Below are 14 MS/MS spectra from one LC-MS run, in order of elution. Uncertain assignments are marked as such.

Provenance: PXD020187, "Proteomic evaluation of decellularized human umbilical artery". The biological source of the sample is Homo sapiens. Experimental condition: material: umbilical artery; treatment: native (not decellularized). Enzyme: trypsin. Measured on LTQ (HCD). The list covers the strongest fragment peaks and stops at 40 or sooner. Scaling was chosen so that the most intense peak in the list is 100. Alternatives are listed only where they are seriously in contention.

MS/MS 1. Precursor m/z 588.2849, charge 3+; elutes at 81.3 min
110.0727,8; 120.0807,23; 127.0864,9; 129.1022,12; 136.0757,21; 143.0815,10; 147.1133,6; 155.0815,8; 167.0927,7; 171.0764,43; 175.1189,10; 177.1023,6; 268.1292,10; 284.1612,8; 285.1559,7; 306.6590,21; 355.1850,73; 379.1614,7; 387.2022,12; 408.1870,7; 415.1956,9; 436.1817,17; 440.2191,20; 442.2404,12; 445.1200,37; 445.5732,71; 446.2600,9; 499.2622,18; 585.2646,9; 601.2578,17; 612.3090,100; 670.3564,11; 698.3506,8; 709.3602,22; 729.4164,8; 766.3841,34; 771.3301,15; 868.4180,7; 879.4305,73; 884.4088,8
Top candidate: EGPP[Oxidation]GFP[Oxidation]GLP[Oxidation]GPP[Oxidation]GPP[Oxidation]GR, probability 65%
Matched peaks: {"immonium F": 120.0807, "internal GP-CO": 127.0864, "internal P[Oxidation]G-CO": 143.0815, "internal GP": 155.0815, "internal P[Oxidation]G": 171.0764, "y(1)": 175.1189, "internal GPP[Oxidation]": 268.1292, "internal P[Oxidation]GL": 284.1612, "y(6)++": 306.6590, "y(7)++": 355.1850, "b(4)-H2O": 379.1614, "internal PP[Oxidation]GF": 415.1956, "b(5)-H2O": 436.1817, "y(9)++": 440.2191, "y(4)": 442.2404, "y(5)": 499.2622, "internal PP[Oxidation]GFP[Oxidation]G": 585.2646, "b(6)": 601.2578, "y(6)": 612.3090, "y(7)": 709.3602, "y(8)": 766.3841, "b(8)": 771.3301, "y(9)": 879.4305, "b(9)": 884.4088}

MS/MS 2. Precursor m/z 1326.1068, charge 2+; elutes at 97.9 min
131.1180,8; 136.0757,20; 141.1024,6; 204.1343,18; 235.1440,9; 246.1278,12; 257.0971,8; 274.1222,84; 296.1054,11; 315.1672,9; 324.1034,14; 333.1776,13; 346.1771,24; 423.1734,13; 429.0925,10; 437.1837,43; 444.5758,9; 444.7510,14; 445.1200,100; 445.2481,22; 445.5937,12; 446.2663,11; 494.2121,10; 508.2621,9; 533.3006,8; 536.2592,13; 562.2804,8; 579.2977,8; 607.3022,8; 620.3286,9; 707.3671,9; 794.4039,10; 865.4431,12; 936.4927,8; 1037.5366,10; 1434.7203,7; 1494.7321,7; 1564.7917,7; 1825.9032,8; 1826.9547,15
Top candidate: LC[Carbamidomethyl]YVALDFEQEM[Oxidation]ATVASSSSLEK[Carbamidomethyl], probability 35%
Matched peaks: {"immonium Y": 136.0757, "y(1)": 204.1343, "a(2)": 246.1278, "b(2)": 274.1222, "y(2)-H2O": 315.1672, "internal C[Carbamidomethyl]Y": 324.1034, "y(2)": 333.1776, "internal C[Carbamidomethyl]YV": 423.1734, "b(3)": 437.1837, "y(3)": 446.2663, "internal C[Carbamidomethyl]YVA": 494.2121, "a(4)": 508.2621, "y(4)": 533.3006, "b(4)": 536.2592, "b(5)": 607.3022, "y(5)": 620.3286, "y(6)": 707.3671, "y(7)": 794.4039, "y(8)": 865.4431}

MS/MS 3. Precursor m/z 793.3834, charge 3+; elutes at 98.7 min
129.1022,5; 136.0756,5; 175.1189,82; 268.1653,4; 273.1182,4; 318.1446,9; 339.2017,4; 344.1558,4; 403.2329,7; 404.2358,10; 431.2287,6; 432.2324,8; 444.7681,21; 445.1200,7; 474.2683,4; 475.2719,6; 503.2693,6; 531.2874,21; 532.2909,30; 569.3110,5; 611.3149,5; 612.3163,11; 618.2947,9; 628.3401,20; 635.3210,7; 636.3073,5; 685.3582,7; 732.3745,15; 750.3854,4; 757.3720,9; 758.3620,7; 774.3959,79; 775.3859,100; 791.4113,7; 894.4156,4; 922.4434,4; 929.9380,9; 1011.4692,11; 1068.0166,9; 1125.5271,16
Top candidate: not identified

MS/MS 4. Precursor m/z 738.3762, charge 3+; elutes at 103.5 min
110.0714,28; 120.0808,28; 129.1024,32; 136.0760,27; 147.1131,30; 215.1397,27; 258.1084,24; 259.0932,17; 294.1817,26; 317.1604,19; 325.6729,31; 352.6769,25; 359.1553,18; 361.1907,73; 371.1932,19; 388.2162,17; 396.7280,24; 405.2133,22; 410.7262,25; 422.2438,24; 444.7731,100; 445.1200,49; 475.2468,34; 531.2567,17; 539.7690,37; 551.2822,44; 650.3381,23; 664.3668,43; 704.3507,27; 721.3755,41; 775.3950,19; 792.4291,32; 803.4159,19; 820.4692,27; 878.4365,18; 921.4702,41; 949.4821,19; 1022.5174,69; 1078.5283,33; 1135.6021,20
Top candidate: [Carbamidomethyl]-QKHAQAVEELTEQLEQFK, probability 45% / QK[Carbamidomethyl]HAQAVEELTEQLEQFK, probability 15% / QKH[Carbamidomethyl]AQAVEELTEQLEQFK, probability 10%
The doubt is over which residue is modified.
Matched peaks for the leading candidate: {"immonium H": 110.0714, "immonium F": 120.0808, "y(1)-H2O": 129.1024, "y(1)": 147.1131, "internal LT": 215.1397, "internal EQ": 258.1084, "internal EE": 259.0932, "y(2)": 294.1817, "b(5)-NH3++": 317.1604, "b(5)++": 325.6729, "b(6)-NH3++": 352.6769, "internal TEQ": 359.1553, "b(6)++": 361.1907, "internal EQL": 371.1932, "y(3)-NH3": 405.2133, "b(7)++": 410.7262, "y(3)": 422.2438, "b(8)++": 475.2468, "b(9)-NH3++": 531.2567, "b(9)++": 539.7690, "y(4)": 551.2822, "b(5)": 650.3381, "y(5)": 664.3668, "b(6)-NH3": 704.3507, "b(6)": 721.3755, "y(6)": 792.4291, "b(7)-NH3": 803.4159, "y(7)": 921.4702, "b(8)": 949.4821, "y(8)": 1022.5174, "b(9)": 1078.5283, "y(9)": 1135.6021}

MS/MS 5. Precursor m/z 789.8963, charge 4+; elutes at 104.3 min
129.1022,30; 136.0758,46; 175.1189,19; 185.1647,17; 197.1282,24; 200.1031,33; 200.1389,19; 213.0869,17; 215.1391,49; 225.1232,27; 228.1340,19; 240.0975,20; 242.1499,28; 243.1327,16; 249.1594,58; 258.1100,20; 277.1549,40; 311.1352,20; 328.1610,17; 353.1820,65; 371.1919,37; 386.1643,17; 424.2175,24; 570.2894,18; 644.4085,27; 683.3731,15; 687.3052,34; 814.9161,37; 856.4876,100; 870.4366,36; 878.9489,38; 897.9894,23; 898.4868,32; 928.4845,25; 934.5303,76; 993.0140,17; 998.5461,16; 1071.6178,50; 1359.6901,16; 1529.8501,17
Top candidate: not identified

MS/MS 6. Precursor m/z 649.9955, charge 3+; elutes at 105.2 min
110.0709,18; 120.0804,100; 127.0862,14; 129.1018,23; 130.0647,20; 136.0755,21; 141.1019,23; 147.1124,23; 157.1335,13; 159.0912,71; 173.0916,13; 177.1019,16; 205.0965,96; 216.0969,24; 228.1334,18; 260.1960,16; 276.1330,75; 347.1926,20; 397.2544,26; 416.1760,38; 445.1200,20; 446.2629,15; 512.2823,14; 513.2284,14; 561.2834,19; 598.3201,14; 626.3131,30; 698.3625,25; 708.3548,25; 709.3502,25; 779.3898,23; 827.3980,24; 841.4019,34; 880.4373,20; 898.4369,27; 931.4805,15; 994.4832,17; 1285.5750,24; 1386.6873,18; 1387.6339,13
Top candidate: [Carbamidomethyl]-KDDPLTNLNTAFDVAEK, probability 50% / K[Carbamidomethyl]DDPLTNLNTAFDVAEK, probability 15% / KD[Carbamidomethyl]DPLTNLNTAFDVAEK, probability 5% / KDD[Carbamidomethyl]PLTNLNTAFDVAEK, probability 5%
The doubt is over which residue is modified.
Matched peaks for the leading candidate: {"immonium F": 120.0804, "y(1)-H2O": 129.1018, "y(1)": 147.1124, "y(3)": 347.1926, "b(3)": 416.1760, "y(4)": 446.2629, "b(4)": 513.2284, "y(5)": 561.2834, "a(5)": 598.3201, "b(5)": 626.3131, "y(6)": 708.3548, "b(6)-H2O": 709.3502, "y(7)": 779.3898, "b(7)": 841.4019, "y(8)": 880.4373, "y(9)": 994.4832}

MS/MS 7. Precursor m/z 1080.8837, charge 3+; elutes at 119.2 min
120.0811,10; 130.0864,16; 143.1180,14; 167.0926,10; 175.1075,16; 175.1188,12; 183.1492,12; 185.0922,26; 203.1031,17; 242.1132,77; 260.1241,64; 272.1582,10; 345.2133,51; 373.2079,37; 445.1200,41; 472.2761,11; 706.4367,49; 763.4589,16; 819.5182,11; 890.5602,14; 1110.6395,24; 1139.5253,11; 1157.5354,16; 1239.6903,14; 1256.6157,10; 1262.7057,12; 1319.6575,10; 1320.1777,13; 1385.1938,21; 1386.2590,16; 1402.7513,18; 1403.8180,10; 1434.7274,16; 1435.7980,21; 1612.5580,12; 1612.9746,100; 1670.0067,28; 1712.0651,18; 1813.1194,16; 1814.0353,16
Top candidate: TTGIVMDSGDGVTH[Carbamidomethyl]TVPIYEGYALPHAILR, probability 30%
Matched peaks: {"a(2)": 175.1075, "y(1)": 175.1188, "b(2)-H2O": 185.0922, "b(2)": 203.1031, "b(3)-H2O": 242.1132, "b(3)": 260.1241, "internal TGI": 272.1582, "y(6)-NH3++": 345.2133, "b(4)": 373.2079, "b(5)": 472.2761, "y(6)": 706.4367, "y(7)": 819.5182, "y(8)": 890.5602, "y(10)": 1110.6395, "y(11)": 1239.6903, "y(24)++": 1319.6575, "y(25)++": 1385.1938, "y(12)": 1402.7513, "y(26)++": 1434.7274}

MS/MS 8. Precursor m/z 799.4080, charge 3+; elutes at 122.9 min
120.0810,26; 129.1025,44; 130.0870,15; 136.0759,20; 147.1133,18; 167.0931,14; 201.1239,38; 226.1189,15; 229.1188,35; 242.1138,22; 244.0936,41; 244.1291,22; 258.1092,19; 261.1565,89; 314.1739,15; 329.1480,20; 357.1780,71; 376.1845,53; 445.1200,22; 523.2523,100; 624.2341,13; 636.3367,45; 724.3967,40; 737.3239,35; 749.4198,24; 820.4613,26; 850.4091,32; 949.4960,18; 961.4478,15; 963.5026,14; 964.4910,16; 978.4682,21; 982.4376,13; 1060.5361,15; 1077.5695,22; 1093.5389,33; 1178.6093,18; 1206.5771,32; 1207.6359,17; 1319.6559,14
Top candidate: IDQLEGDH[Carbamidomethyl]QLIQEALIFDNK, probability 60% / IDQLE[Carbamidomethyl]GDHQLIQEALIFDNK, probability 10% / IDQLEGD[Carbamidomethyl]HQLIQEALIFDNK, probability 5%
The doubt is over which residue is modified.
Matched peaks for the leading candidate: {"immonium F": 120.0810, "y(1)-H2O": 129.1025, "y(1)-NH3": 130.0870, "y(1)": 147.1133, "a(2)": 201.1239, "b(2)": 229.1188, "internal DQ": 244.0936, "y(2)-NH3": 244.1291, "internal QE": 258.1092, "y(2)": 261.1565, "internal EAL": 314.1739, "internal QEA": 329.1480, "b(3)": 357.1780, "y(3)": 376.1845, "y(4)": 523.2523, "y(5)": 636.3367, "y(6)": 749.4198, "y(7)": 820.4613, "y(8)": 949.4960, "y(9)-NH3": 1060.5361, "y(9)": 1077.5695, "b(10)": 1206.5771, "b(11)": 1319.6559}

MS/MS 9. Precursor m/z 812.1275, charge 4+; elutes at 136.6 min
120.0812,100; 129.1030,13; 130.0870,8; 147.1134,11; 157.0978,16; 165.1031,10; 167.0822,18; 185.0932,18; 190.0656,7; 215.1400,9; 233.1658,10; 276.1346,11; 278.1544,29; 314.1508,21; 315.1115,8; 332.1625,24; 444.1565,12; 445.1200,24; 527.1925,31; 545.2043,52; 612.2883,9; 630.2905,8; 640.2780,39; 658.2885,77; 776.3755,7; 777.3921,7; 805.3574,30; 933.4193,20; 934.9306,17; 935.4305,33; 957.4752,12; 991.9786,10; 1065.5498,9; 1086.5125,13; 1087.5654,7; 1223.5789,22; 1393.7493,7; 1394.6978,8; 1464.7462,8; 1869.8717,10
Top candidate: [Carbamidomethyl]-C[Carbamidomethyl]PETLFQPSFIGMESAGIHETTYNSIMK, probability 40%
Matched peaks: {"immonium F": 120.0812, "y(1)-H2O": 129.1030, "y(1)-NH3": 130.0870, "y(1)": 147.1134, "internal PS-CO": 157.0978, "internal PS-H2O": 167.0822, "internal PS": 185.0932, "a(1)": 190.0656, "internal TL": 215.1400, "internal FQ": 276.1346, "y(2)": 278.1544, "internal PSF-H2O": 314.1508, "b(2)": 315.1115, "internal PSF": 332.1625, "b(3)": 444.1565, "b(4)-H2O": 527.1925, "b(4)": 545.2043, "y(10)++": 612.2883, "a(5)": 630.2905, "b(5)-H2O": 640.2780, "b(5)": 658.2885, "y(14)++": 776.3755, "b(6)": 805.3574, "b(7)": 933.4193, "y(17)++": 934.9306, "y(17)++ isotope": 935.4305, "y(8)": 957.4752, "y(9)": 1086.5125, "y(10)": 1223.5789}

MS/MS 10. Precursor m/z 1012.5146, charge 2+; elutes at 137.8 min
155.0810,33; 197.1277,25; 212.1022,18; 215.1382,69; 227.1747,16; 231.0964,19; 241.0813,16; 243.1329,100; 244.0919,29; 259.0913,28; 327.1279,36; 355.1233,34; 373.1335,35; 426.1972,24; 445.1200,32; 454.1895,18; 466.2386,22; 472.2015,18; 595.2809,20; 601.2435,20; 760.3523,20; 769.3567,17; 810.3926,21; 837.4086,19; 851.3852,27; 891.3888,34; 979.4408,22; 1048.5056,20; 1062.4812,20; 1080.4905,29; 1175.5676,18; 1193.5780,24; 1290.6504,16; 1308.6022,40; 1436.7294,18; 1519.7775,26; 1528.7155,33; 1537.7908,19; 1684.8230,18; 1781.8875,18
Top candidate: EENVEIHQTLDQTLLEL, probability 99%
Cleavages seen: 10 of 16 | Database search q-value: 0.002 | Termini: one end was not made by the enzyme
Matched peaks: {"internal TL-H2O": 197.1277, "internal TL": 215.1382, "internal LL": 227.1747, "a(2)": 231.0964, "b(2)-H2O": 241.0813, "y(2)-H2O": 243.1329, "internal EN": 244.0919, "b(2)": 259.0913, "b(3)-H2O": 355.1233, "b(3)": 373.1335, "b(4)-H2O": 454.1895, "b(4)": 472.2015, "b(5)": 601.2435, "b(13)-H2O++": 760.3523, "b(13)++": 769.3567, "b(7)": 851.3852, "b(8)": 979.4408, "b(9)-H2O": 1062.4812, "b(9)": 1080.4905, "b(10)-H2O": 1175.5676, "b(10)": 1193.5780, "b(11)": 1308.6022}

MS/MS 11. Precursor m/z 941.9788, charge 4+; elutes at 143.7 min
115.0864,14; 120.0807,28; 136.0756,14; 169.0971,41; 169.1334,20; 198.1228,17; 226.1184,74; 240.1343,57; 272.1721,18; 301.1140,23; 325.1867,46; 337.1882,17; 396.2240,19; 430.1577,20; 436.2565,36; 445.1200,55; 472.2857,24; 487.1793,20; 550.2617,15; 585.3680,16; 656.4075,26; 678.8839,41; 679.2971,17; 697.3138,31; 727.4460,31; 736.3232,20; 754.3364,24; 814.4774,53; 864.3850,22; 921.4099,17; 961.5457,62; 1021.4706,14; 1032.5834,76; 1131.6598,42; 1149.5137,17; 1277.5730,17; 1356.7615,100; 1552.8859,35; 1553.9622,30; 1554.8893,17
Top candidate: DGQEGPIGPP[Oxidation]GPQGEQGVEGAPAAPVPQVAFSAALSLPR, probability 35%
Matched peaks: {"immonium F": 120.0807, "internal AP": 169.0971, "internal PQ-CO": 198.1228, "internal PQ": 226.1184, "internal APA": 240.1343, "y(2)": 272.1721, "b(3)": 301.1140, "internal VPQ": 325.1867, "internal PAAP": 337.1882, "internal PQVA": 396.2240, "b(4)": 430.1577, "internal PAAPV": 436.2565, "y(4)": 472.2857, "b(5)": 487.1793, "internal PP[Oxidation]GPQG": 550.2617, "y(5)": 585.3680, "y(6)": 656.4075, "y(13)++": 678.8839, "b(7)-H2O": 679.2971, "b(7)": 697.3138, "y(7)": 727.4460, "b(8)-H2O": 736.3232, "b(8)": 754.3364, "y(8)": 814.4774, "y(9)": 961.5457, "y(10)": 1032.5834, "y(11)": 1131.6598, "y(13)": 1356.7615, "y(15)": 1552.8859}

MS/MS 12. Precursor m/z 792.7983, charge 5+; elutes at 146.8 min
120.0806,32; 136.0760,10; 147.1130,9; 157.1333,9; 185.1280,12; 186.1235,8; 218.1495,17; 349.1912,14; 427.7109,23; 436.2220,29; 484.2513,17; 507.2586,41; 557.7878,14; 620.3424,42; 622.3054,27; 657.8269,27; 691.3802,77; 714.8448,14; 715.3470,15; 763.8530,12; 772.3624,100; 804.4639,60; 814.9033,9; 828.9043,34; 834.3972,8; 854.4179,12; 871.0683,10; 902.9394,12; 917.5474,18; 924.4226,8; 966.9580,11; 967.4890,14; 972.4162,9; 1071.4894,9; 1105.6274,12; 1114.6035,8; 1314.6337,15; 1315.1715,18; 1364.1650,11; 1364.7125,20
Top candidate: YGVK[Carbamidomethyl]PHDIFEANDLFENTNHTQVQSTLLALASMAK, probability 25% / [Carbamidomethyl]-YGVKPHDIFEANDLFENTNHTQVQSTLLALASMAK, probability 25% / YGVKPH[Carbamidomethyl]DIFEANDLFENTNHTQVQSTLLALASMAK, probability 15%
The doubt is over which residue is modified.
Matched peaks for the leading candidate: {"immonium F": 120.0806, "immonium Y": 136.0760, "y(1)": 147.1130, "internal LA-CO": 157.1333, "internal LA": 185.1280, "y(2)": 218.1495, "y(3)": 349.1912, "b(7)++": 427.7109, "y(4)": 436.2220, "b(8)++": 484.2513, "y(5)": 507.2586, "b(9)++": 557.7878, "y(6)": 620.3424, "b(10)++": 622.3054, "b(11)++": 657.8269, "y(7)": 691.3802, "b(12)++": 714.8448, "b(12)++ isotope": 715.3470, "b(13)-NH3++": 763.8530, "b(13)++": 772.3624, "y(8)": 804.4639, "b(14)++": 828.9043, "b(7)": 854.4179, "y(9)": 917.5474, "b(16)++": 966.9580, "y(11)": 1105.6274}

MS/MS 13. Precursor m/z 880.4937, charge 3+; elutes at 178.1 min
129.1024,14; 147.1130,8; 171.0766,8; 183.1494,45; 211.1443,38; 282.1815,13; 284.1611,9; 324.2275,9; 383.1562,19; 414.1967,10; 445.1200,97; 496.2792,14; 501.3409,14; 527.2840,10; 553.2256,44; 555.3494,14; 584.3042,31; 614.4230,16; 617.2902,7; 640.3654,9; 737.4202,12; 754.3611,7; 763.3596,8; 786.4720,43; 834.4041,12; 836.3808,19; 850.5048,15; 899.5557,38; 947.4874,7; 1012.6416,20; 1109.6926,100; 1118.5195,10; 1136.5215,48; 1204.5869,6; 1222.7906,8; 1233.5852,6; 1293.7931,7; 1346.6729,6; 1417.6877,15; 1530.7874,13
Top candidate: DGKP[Oxidation]GLP[Oxidation]GPP[Oxidation]GDPIALPLLGDIGALLK, probability 70%
Matched peaks: {"y(1)-H2O": 129.1024, "y(1)": 147.1130, "internal P[Oxidation]G": 171.0766, "internal PI-CO": 183.1494, "internal PI": 211.1443, "internal PIA": 282.1815, "internal P[Oxidation]GL": 284.1611, "internal LPL": 324.2275, "internal PP[Oxidation]GD": 383.1562, "b(4)": 414.1967, "internal PLLGD": 496.2792, "y(5)": 501.3409, "internal P[Oxidation]GPP[Oxidation]GD": 553.2256, "y(11)++": 555.3494, "b(6)": 584.3042, "y(6)": 614.4230, "b(13)++": 617.2902, "y(8)": 786.4720, "b(9)-NH3": 834.4041, "y(9)": 899.5557, "y(10)": 1012.6416, "y(11)": 1109.6926, "b(12)-H2O": 1118.5195, "b(12)": 1136.5215, "b(13)": 1233.5852, "b(14)": 1346.6729, "b(15)": 1417.6877, "b(16)": 1530.7874}

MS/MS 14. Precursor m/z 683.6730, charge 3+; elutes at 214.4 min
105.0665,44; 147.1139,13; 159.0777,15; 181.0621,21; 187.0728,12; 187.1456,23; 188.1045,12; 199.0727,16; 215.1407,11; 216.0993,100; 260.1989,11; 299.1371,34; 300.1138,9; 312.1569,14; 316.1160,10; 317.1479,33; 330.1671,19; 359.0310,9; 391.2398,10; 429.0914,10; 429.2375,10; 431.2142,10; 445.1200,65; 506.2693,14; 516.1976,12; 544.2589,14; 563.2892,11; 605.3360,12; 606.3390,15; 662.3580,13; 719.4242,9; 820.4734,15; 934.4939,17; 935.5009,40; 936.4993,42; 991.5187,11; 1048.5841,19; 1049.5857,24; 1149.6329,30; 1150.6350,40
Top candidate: DAEEAISQTID[Carbamidomethyl]TIVDMIK, probability 20% / DAEEAISQTIDTIVD[Carbamidomethyl]MIK, probability 10%
The doubt is over which residue is modified.
Matched peaks for the leading candidate: {"y(1)": 147.1139, "a(2)": 159.0777, "b(2)": 187.0728, "y(2)": 260.1989, "b(3)": 316.1160, "y(3)": 391.2398, "y(4)": 506.2693, "b(5)": 516.1976, "y(5)": 605.3360, "y(8)": 991.5187}